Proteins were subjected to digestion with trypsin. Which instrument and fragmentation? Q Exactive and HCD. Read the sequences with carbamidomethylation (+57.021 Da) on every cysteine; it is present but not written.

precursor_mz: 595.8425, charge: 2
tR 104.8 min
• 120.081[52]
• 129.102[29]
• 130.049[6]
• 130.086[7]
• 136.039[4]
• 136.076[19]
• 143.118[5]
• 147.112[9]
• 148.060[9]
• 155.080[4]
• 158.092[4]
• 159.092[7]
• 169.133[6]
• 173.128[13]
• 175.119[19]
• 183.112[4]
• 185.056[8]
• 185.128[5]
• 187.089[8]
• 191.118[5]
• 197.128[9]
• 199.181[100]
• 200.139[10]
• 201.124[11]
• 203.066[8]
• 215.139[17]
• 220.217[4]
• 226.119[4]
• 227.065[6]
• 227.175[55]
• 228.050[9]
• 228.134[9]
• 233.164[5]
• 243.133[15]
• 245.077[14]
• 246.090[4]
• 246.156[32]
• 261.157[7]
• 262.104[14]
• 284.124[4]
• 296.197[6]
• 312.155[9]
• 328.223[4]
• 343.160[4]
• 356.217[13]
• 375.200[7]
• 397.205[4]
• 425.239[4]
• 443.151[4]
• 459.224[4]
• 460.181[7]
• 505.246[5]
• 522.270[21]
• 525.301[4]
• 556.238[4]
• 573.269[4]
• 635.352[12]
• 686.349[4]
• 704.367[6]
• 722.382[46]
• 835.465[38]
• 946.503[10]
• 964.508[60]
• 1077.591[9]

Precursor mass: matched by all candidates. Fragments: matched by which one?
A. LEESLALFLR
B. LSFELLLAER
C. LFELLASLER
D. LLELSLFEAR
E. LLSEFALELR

The answer is D.

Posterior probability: 99%
Peak assignments:
175.12 → y1
246.16 → y2
375.20 → y3
522.27 → y4
635.35 → y5
722.38 → y6
835.47 → y7
964.51 → y8
1077.59 → y9
227.18 → b2
356.22 → b3
158.09 → y1-NH3
704.37 → y6-H2O
946.50 → y8-H2O
199.18 → a2
328.22 → a3
173.13 → int LS-CO
183.11 → int LS-H2O
201.12 → int LS
215.14 → int LE-CO
233.16 → int LF-CO
243.13 → int LE
261.16 → int LF
120.08 → imm. F